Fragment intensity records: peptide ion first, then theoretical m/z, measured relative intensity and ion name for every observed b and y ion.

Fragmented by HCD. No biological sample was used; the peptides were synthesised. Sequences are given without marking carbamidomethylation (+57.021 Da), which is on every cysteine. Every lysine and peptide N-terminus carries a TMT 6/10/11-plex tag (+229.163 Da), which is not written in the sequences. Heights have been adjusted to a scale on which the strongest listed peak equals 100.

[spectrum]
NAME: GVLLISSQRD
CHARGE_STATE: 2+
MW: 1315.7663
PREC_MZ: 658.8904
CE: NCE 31
ProductMz     norm. int.    label
=========================================
287.192       33            b1
290.146       8             y2
386.260       76            b2
418.204       11            y3
499.344       62            b3
505.237       13            y4
592.269       30            y5
592.372       98            b9(2+)
612.428       100           b4
705.353       28            y6
725.512       82            b5
812.544       25            b6
818.437       23            y7
899.576       10            b7
931.521       29            y8
1030.589      11            y9

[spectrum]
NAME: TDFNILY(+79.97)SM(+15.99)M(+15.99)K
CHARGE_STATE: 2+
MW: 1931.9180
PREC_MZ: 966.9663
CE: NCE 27
ProductMz     norm. int.    label
=========================================
331.218       24            b1
376.276       37            y1
446.245       100           b2
523.311       12            y2
593.313       23            b3
670.347       4             y3
707.356       34            b4
757.379       14            y4
820.440       37            b5
933.524       29            b6
1000.408      18            y5
1113.492      15            y6
1176.554      14            b7
1226.576      10            y7
1340.619      9             y8
1410.621      6             b9
1487.688      18            y9
1602.715      4             y10

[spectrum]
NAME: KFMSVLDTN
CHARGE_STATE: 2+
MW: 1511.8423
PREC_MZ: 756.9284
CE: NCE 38
ProductMz     norm. int.    label
=========================================
133.061       10            y1
234.108       8             y2
349.135       1             y3
476.788       91            b4(2+)
526.322       54            b5(2+)
582.864       21            b6(2+)
587.428       12            b1
640.378       100           b7(2+)
690.902       6             b8(2+)
734.497       7             b2
865.537       7             b3
952.569       16            b4
1051.637      10            b5
1164.722      3             b6
1279.748      6             b7

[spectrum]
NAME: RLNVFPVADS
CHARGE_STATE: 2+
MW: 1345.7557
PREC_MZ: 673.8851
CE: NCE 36
ProductMz     norm. int.    label
=========================================
106.050       4             y1
221.077       9             y2
292.114       3             y3
386.271       3             b1
391.182       1             y4
430.271       58            b5(2+)
478.798       100           b6(2+)
488.235       17            y5
499.355       2             b2
528.332       60            b7(2+)
563.850       25            b8(2+)
613.398       5             b3
621.364       64            b9(2+)
635.304       2             y6
712.467       13            b4
859.535       36            b5
956.588       1             b6
1055.656      6             b7
1126.693      3             b8

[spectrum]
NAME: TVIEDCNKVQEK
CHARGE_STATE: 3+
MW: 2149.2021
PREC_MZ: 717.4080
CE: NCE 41
ProductMz     norm. int.    label
=========================================
331.218       100           b1
376.276       71            y1
430.286       89            b2
505.318       38            y2
543.370       45            b3
545.355       9             y5(2+)
602.377       8             y6(2+)
633.377       57            y3
672.413       31            b4
682.392       30            y7(2+)
709.889       30            b8(2+)
732.445       36            y4
739.906       14            y8(2+)
759.424       12            b9(2+)
787.440       63            b5
804.427       8             y9(2+)
823.453       8             b10(2+)
860.969       17            y10(2+)
887.974       4             b11(2+)
910.503       11            y11(2+)
947.471       16            b6
1061.513      19            b7